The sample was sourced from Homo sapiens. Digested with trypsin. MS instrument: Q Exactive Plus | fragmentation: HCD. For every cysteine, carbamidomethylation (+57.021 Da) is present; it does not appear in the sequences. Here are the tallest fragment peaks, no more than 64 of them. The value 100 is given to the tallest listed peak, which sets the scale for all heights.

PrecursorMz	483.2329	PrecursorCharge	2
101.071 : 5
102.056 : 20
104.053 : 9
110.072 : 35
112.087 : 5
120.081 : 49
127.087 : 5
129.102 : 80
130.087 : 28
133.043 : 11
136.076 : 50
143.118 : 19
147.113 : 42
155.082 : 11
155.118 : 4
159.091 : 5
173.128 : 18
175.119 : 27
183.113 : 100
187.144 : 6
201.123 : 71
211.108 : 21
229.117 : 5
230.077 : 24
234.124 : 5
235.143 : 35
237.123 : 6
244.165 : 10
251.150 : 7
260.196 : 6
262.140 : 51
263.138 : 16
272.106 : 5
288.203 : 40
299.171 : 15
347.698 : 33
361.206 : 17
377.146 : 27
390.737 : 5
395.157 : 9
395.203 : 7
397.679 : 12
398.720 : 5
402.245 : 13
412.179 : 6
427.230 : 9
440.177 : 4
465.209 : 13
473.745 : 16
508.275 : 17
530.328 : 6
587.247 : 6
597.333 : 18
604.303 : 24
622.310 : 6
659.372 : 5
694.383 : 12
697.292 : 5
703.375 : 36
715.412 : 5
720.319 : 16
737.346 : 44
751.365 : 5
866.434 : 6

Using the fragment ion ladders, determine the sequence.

The precursor is at m/z 483.2329, its charge is 2+, and its neutral mass is 964.451 Da.

y-ion ladder, read starting at the C-terminus, from H2O plus a proton (19.018):
y1 147.113: +128.095 = K
y2 262.140: +115.027 = D
y3 361.206: +99.066 = V
y4 508.275: +147.069 = F
y5 622.310: +114.035 = N
y6 737.346: +115.036 = D
MH+ minus the last y ion: 228.11 = a gap, perhaps D + L/I, or E + V, or M + P

So far the sequence reads <gap 228.11>DNFVDK, with masses in place of the unread parts.

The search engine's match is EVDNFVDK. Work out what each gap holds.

228.11 Da is EV, whose residues add up to 228.111.
Its calculated mass is 964.450 Da, and the precursor gives 964.451.

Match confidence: 0.99
Peak annotations: 147.113 y1, 262.140 y2, 361.206 y3, 508.275 y4, 622.310 y5, 737.346 y6, 229.117 b2, 129.102 y1-H2O, 130.087 y1-NH3, 604.303 y5-H2O, 720.319 y6-NH3, 211.108 b2-H2O, 440.177 b4-H2O, 587.247 b5-H2O, 102.056 a1, 201.123 a2, 377.146 int DNF, 120.081 Imm-F